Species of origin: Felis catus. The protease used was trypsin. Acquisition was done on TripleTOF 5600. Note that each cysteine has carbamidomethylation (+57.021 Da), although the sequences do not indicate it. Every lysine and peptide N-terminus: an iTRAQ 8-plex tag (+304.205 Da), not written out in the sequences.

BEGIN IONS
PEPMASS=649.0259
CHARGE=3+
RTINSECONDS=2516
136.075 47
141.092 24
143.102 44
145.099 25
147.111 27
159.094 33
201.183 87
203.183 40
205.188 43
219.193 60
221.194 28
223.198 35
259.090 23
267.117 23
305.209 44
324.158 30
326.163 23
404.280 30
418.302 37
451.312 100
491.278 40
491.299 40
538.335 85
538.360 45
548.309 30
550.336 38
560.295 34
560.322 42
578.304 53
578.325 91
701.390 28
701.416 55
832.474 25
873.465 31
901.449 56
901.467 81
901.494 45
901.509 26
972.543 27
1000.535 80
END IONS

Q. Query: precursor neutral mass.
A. 1944.056 Da [(m/z − 1.00728) × 3].

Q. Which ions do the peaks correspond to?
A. 451.312 (y1); 538.360 (y2); 701.416 (y3); 491.299 (b1); 578.325 (b2); 901.467 (b5); 1000.535 (b6); 560.322 (b2-H2O); 550.336 (a2); 972.543 (a6); 324.158 (int. PPE); 136.075 (imm. Y); 159.094 (imm. W)

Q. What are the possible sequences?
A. WSPPEVLMYSK (0.99)

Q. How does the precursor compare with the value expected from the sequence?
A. Against the calculated m/z of 649.0286, the error is -4.2 ppm.

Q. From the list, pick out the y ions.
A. y1, y2 and y3.